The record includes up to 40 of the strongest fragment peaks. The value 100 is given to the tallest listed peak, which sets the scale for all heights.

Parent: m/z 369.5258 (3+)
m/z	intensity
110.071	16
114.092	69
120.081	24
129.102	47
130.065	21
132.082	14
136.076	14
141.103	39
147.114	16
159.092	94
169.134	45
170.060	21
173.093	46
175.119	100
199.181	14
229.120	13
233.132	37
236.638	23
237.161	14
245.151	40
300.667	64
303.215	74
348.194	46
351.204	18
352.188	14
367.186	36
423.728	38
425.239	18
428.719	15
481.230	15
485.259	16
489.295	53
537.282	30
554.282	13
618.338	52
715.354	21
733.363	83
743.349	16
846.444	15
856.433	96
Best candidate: M(ox)ILDEWKR, confident, 99%
Elemental formula: C49H79N13O14S; Monoisotopic mass: 1105.5590 Da; Precursor error: -3.1 ppm; Matched intensity: 57%; Neutral mass: 1105.556 Da; Order taken from the database: M1-I2
Ion assignments:
ion	m/z
y1	175.119
y2	303.215
y3	489.295
y3^2+	245.151
y4	618.338
y5	733.363
y5^2+	367.186
y6	846.444
y6^2+	423.728
y3-17^2+	236.638
y4-18^2+	300.667
y5-18	715.354
b4-64	425.239
b5-64	554.282
a2	233.132
parent-64^3+	348.194
LD internal	229.120
Imm-W	159.092

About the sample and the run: The proteins were cleaved with trypsin. Which fragmentation method? HCD.